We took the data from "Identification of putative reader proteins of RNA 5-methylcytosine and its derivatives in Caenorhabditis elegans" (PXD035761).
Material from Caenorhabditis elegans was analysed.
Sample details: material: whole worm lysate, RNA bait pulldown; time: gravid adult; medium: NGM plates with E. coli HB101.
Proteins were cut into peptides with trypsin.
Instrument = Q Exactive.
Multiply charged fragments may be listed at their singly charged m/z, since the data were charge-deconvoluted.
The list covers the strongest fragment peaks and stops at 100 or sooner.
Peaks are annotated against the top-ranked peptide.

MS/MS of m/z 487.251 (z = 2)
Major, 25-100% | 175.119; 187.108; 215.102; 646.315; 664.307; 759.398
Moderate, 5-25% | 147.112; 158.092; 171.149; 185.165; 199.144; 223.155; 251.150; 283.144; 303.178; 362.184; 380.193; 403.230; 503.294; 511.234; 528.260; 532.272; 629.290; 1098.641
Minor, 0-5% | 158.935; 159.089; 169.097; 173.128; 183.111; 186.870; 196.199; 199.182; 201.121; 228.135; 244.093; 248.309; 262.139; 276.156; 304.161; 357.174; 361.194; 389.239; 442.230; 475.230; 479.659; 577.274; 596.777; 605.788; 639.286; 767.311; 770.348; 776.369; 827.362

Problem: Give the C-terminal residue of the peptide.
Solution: Arginine [R].

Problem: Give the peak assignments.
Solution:
158.092: y(1)-NH3
175.119: y(1)
187.108: a(2)
215.102: b(2)
228.135: int(IN)
244.093: int(NE)
304.161: y(2)
357.174: int(INE)
403.230: y(3)
442.230: b(4)
532.272: y(4)
629.290: y(5)-NH3
646.315: y(5)
759.398: y(6)

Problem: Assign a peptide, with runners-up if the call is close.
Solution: DVINEVER
Confidence in the match: 99%
Other contenders: none

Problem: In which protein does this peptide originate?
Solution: T-complex protein 1 subunit gamma (cct-3, Q9N4J8), residues 384 to 391.